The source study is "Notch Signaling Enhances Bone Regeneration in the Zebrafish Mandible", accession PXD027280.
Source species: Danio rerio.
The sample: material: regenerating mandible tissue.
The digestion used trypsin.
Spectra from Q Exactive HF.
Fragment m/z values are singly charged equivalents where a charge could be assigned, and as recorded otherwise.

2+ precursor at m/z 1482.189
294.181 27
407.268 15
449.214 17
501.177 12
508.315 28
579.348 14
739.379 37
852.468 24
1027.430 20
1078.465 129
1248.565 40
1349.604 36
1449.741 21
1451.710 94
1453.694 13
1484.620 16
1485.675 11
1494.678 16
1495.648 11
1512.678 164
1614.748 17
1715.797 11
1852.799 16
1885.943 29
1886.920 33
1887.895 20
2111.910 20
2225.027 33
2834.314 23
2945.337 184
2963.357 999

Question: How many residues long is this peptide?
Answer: The peptide has 25 residues.

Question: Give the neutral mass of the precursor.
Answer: 2962.363 Da. Working: subtract the proton mass 1.00728 from the m/z, then multiply by 2.

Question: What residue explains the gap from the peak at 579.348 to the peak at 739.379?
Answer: The residue matching the gap of 160.031 is cysteine (C) with carbamidomethylation, residue mass 160.031.

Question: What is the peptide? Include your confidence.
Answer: {"EYRPVC[+57.0215]GTDGITYPNEC[+57.0215]VLC[+57.0215]ATIFK": "confident, 99%"}

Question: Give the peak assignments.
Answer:
| m/z | ion |
|---|---|
| 2963.357 | parent |
| 1512.678 | b(13) |
| 1078.465 | b(9) |
| 1451.710 | y(12) |
| 1248.565 | b(11) |
| 739.379 | y(6) |
| 1349.604 | b(12) |
| 2225.027 | b(19) |
| 1885.943 | y(16) |
| 508.315 | y(4) |
| 294.181 | y(2) |
| 852.468 | y(7) |
| 2834.314 | y(24) |
| 2111.910 | b(18) |
| 449.214 | b(3) |
| 1614.748 | y(13) |
| 1494.678 | b(13)-H2O |
| 1852.799 | b(16) |
| 407.268 | y(3) |
| 579.348 | y(5) |
| 501.177 | int(PNEC[+57.0215]) |
| 1495.648 | b(13)-NH3 |
| 1715.797 | y(14) |

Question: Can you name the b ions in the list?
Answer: b3, b9, b11, b12, b13, b16, b18 and b19.

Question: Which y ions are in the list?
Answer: y2, y3, y4, y5, y6, y7, y12, y13, y14, y16 and y24.

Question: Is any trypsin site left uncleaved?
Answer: Missed cleavages: none.

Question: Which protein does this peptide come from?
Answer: Si:dkey-203a12.2 (spink2.7, A0A0R4IW50), residues 40 to 64.